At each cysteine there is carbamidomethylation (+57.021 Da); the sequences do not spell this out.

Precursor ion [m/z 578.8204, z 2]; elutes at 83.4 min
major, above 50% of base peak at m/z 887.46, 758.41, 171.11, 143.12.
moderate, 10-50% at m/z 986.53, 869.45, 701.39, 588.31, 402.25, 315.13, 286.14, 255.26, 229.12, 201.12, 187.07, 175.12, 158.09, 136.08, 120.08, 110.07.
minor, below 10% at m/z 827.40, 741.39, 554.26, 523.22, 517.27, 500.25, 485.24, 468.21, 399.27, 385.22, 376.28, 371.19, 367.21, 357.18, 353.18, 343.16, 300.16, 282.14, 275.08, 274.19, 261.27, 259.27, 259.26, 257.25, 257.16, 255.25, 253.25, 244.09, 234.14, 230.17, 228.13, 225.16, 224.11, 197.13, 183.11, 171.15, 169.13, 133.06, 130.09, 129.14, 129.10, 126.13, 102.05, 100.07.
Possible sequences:
1) AVVEGIADQVR, firm, 99%
Modified residues: none; Molecular formula: C49H85N15O17; Error: +1.3 ppm; Explained intensity: 74%; Bond coverage: 9 of 10; From protein: Tyrosine-protein kinase shark (MGAL_10B045549, A0A8B6FTS3); Taxon: Mytilus galloprovincialis; Residues whose order the peaks leave open: A1-V2
Identified fragments:
imm(E) 102.05
a2+ 143.12
y1-NH3+ 158.09
b2+ 171.11
y1+ 175.12
internal EG 187.07
internal VE-CO 201.12
internal QV 228.13
internal VE 229.12
internal DQ 244.09
y2-NH3+ 257.16
y2+ 274.19
internal EGI-H2O 282.14
internal VEG 286.14
internal EGI 300.16
internal ADQ 315.13
internal DQV 343.16
internal GIAD 357.18
internal EGIA 371.19
y3-NH3+ 385.22
y3+ 402.25
y4-NH3+ 500.25
y4+ 517.27
y5+ 588.31
y6+ 701.39
y7-NH3+ 741.39
y7+ 758.41
y8-H2O+ 869.45
y8+ 887.46
y9+ 986.53

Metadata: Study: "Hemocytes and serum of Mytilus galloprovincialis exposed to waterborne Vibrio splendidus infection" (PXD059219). Source species: Mytilus galloprovincialis. Recorded for this sample: run type: fraction series; material: hemocytes; tmt mix: 5 control and 5 Vibrio splendidus infected pools; fraction: high pH fraction 1. The digesting enzyme was trypsin. Mass spectrometer: LTQ Orbitrap Elite.